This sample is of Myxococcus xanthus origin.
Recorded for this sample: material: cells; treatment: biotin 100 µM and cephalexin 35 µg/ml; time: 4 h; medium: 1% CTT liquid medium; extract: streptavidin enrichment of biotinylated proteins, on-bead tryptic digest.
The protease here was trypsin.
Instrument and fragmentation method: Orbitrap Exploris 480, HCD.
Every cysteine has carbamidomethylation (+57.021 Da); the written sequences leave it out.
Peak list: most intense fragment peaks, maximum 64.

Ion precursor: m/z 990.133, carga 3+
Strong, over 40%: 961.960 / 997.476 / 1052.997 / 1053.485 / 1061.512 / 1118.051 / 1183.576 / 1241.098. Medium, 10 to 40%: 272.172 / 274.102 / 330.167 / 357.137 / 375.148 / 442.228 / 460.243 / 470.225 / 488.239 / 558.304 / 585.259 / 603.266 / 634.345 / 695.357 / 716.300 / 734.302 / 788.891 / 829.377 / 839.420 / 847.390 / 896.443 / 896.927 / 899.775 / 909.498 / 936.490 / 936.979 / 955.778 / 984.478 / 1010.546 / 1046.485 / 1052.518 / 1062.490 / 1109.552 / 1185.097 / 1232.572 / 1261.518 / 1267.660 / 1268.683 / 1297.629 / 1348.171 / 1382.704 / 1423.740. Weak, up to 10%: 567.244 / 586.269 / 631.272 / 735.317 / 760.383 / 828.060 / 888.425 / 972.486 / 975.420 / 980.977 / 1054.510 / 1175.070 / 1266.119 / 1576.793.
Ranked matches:
  SGETLDMLQAMNTGHDGSLTTLHANTPR [firm]
Chemical formula: C121H198N38O45S2
Bonds covered: 19 of 27
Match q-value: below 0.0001
Order not fixed by the main ion series: S1-E3, G17-L19, T21-L22, A24-T26, P27-R28
Assigned peaks:
m/z 272.172: y2
m/z 274.102: b3
m/z 330.167: internal-TLD
m/z 357.137: b4-H2O
m/z 375.148: b4
m/z 460.243: a5
m/z 470.225: b5-H2O
m/z 488.239: b5
m/z 558.304: y5
m/z 585.259: b6-H2O
m/z 603.266: b6
m/z 634.345: y12^2+
m/z 695.357: y6
m/z 716.300: b7-H2O
m/z 734.302: b7
m/z 760.383: y14^2+
m/z 788.891: y15^2+
m/z 829.377: b8-H2O
m/z 839.420: y16^2+
m/z 847.390: b8
m/z 896.443: y17^2+
m/z 909.498: y8
m/z 961.960: y18^2+
m/z 984.478: precursor-NH3^3+
m/z 997.476: y19^2+
m/z 1010.546: y9
m/z 1046.485: b10
m/z 1052.518: y20-H2O^2+
m/z 1052.997: y20-NH3^2+
m/z 1061.512: y20^2+
m/z 1109.552: y21-NH3^2+
m/z 1118.051: y21^2+
m/z 1175.070: y22-NH3^2+
m/z 1183.576: y22^2+
m/z 1232.572: b24-H2O^2+
m/z 1241.098: y23^2+
m/z 1267.660: y12
m/z 1297.629: y24^2+
m/z 1348.171: y25^2+
m/z 1382.704: y13
m/z 1576.793: y15